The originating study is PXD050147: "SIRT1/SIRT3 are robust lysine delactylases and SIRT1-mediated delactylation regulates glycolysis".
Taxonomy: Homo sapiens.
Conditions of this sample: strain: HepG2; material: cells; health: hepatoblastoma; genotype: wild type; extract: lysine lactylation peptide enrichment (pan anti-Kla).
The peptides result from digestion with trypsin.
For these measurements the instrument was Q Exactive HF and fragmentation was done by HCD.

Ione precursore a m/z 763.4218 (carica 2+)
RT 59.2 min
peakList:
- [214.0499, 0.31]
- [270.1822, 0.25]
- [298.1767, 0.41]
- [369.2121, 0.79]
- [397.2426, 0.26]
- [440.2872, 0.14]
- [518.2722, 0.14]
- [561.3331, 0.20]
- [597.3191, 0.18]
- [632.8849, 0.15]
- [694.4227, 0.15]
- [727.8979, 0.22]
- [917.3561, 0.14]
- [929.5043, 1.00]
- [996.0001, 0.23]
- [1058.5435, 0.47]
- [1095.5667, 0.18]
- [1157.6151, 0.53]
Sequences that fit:
#1 APK(lac)VEPVGDVVSTR	0.40
#2 anything else	0.60
Observed mass: 1524.829 Da
Matched peaks: 929.5043 (y9), 369.2121 (b3), 1157.6151 (y11), 1058.5435 (y10), 298.1767 (int(PK(lac))), 397.2426 (int(PK(lac)V)), 270.1822 (int(PK(lac)-CO)), 727.8979 (y13(2+)), 561.3331 (y5), 597.3191 (b5)